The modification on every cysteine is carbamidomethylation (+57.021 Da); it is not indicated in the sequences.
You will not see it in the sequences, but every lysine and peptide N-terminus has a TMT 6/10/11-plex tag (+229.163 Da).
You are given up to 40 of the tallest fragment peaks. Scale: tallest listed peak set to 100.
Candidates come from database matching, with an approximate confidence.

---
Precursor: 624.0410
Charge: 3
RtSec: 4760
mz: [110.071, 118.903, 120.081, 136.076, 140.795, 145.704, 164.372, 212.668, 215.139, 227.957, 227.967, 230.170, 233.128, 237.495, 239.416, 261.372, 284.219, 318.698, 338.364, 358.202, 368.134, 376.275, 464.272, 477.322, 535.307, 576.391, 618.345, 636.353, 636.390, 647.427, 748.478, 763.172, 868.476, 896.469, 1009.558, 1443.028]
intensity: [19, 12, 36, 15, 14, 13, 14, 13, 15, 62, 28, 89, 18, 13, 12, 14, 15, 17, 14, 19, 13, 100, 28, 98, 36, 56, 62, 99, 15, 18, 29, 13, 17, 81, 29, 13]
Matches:
1. YAATPYLLTAVTK [high]
Elemental formula: C83[13C]8H146N16[15N]2O23
Monoisotopic mass: 1869.1017 Da
Mass error: -0.3 ppm
Explained intensity: 67%
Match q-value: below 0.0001
Source protein: Lamin-B receptor (LBR, Q8MLV1)
Location: 585-597
Organism: Drosophila melanogaster
Measured neutral mass: 1869.101 Da
Residues the ladder does not order: Y1-A2, P5-Y6
Annotated peaks:
376.28 y1
477.32 y2
576.39 y3
647.43 y4
748.48 y5
464.27 b2
535.31 b3
636.35 b4
896.47 b6
1009.56 b7
618.35 b4-H2O
868.48 a6
215.14 int LT
136.08 Imm-Y
230.17 cleaved tag

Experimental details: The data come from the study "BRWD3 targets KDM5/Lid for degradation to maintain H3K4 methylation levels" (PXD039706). The sample originates from Drosophila melanogaster. Sample conditions: material: embryos; time: 18-24 h after egg laying; extract: anti-HA immunoprecipitation; mixed conditions: BRWD3-HA IP and Oregon-R control IP, 3 replicates each. Protease used: trypsin. The instrument in this experiment was Orbitrap Fusion; ions were fragmented by HCD.